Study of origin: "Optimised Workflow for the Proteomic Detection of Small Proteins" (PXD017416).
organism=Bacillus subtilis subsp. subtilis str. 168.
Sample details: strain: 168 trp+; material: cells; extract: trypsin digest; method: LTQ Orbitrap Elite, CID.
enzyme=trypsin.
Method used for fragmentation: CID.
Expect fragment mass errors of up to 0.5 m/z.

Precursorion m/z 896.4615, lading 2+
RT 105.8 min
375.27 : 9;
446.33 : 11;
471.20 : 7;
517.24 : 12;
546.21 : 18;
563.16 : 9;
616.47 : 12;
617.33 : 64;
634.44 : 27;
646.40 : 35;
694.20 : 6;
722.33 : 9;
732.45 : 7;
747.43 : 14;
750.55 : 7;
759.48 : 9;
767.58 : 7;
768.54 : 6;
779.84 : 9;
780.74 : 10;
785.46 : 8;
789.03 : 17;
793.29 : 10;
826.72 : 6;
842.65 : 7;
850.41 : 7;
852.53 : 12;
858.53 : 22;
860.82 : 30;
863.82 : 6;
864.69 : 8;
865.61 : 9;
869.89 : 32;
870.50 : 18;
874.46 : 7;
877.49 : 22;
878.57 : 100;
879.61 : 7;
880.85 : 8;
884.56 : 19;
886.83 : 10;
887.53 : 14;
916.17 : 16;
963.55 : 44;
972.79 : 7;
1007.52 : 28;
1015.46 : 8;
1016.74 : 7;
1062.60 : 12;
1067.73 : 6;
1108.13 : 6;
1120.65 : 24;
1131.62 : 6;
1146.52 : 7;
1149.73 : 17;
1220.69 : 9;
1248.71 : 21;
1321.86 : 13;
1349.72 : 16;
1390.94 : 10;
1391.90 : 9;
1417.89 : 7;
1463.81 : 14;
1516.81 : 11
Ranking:
  TNINTQLM(+15.99)TIEAAVTR - 90%
Molecular formula: C74H130N22O27S; Monoisotopic mass: 1790.9196 Da; Share of listed intensity explained: 28%; Backbone bonds with an ion: 12 of 15; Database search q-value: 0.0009; Source protein: Alpha-galactosidase (melA, O34645); Location: 374-389; Precursor neutral mass: 1790.908 Da; Residues the ladder does not order: T1-N2, M8-T9, T15-R16
Fragment matches: [(375.27, "y3"), (446.33, "y4"), (517.24, "y5"), (646.40, "y6"), (759.48, "y7"), (1007.52, "y9"), (1120.65, "y10"), (1248.71, "y11"), (1349.72, "y12"), (1463.81, "y13"), (732.45, "y13^2+"), (789.03, "y14^2+"), (785.46, "b7"), (1146.52, "b10"), (1417.89, "b13"), (1516.81, "b14"), (842.65, "y8-18"), (767.58, "b7-18"), (1015.46, "b9-18"), (887.53, "p-18^2+")]